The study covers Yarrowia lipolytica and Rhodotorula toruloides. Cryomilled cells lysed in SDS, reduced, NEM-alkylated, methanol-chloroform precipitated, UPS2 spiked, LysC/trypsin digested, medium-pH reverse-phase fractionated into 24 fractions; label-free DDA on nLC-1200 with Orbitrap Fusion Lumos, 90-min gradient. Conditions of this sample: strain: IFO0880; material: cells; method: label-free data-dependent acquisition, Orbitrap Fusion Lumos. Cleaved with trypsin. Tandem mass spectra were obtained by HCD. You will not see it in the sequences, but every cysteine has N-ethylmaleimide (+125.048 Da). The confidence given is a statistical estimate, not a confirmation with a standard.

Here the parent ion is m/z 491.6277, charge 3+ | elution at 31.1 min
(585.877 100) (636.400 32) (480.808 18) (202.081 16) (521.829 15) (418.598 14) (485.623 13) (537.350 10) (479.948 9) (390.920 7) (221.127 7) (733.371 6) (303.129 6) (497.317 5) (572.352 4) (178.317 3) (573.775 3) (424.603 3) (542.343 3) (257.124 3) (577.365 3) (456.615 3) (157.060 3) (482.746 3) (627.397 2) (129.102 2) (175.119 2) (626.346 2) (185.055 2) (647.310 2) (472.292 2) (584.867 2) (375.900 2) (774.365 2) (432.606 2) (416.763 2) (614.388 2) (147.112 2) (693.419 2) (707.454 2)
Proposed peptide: SNTPLPRPIPPRK
Estimated confidence: firm, 99%
Modifications: none
Calculated monoisotopic mass: 1471.8623 Da
Intensity explained: 71%
Bonds covered: 8 of 12
Observed mass: 1471.861 Da
Residues whose order the peaks leave open: P6-R7, P8-I9, P10-R12
Fragment annotation:
  129.102 y1-18
  147.112 y1
  185.055 b2-17
  202.081 b2
  303.129 b3
  390.920 y10^3+
  424.603 y11^3+
  472.292 y8-17^2+
  480.808 y8^2+
  485.623 parent-18^3+
  497.317 y4
  537.350 y9^2+
  577.365 y10-17^2+
  585.877 y10^2+
  627.397 y11-18^2+
  636.400 y11^2+
  693.419 y12^2+
  707.454 y6